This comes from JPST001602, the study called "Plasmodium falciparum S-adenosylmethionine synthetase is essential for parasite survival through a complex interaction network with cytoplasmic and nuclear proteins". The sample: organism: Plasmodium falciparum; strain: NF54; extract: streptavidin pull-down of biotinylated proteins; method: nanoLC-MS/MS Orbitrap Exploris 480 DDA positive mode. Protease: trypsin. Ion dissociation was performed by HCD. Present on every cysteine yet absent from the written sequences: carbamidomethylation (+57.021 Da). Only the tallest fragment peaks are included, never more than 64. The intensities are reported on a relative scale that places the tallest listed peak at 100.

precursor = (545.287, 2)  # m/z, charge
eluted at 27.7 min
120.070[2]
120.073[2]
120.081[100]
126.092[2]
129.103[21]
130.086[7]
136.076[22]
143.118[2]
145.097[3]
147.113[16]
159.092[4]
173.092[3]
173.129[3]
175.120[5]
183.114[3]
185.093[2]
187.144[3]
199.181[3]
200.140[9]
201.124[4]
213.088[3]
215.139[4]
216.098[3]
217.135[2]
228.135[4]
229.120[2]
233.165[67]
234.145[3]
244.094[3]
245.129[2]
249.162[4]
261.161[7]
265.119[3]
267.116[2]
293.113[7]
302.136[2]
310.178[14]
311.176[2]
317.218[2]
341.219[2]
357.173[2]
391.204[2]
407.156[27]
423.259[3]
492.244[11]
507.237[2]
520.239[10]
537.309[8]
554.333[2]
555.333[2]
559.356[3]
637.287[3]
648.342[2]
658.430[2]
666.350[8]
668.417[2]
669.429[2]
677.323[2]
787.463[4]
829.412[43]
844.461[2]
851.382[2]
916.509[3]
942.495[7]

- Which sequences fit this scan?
  1. FIYENIYK (0.99)

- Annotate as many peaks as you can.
  147.11 [y1], 310.18 [y2], 423.26 [y3], 537.31 [y4], 666.35 [y5], 829.41 [y6], 942.50 [y7], 261.16 [b2], 129.10 [y1-H2O], 130.09 [y1-NH3], 648.34 [y5-H2O], 233.17 [a2], 200.14 [internal NI-CO], 216.10 [internal EN-CO], 228.14 [internal NI], 244.09 [internal EN], 265.12 [internal YE-CO], 293.11 [internal YE], 407.16 [internal YEN], 520.24 [internal IYEN], 120.08 [imm(F)], 136.08 [imm(Y)]
Probably co-isolated: TAEEVASLIR, charge 2, m/z 544.80; its peaks: 173.09 [b2], 175.12 [y1], 302.14 [b3], 559.36 [y5], 658.43 [y6], 916.51 [y8]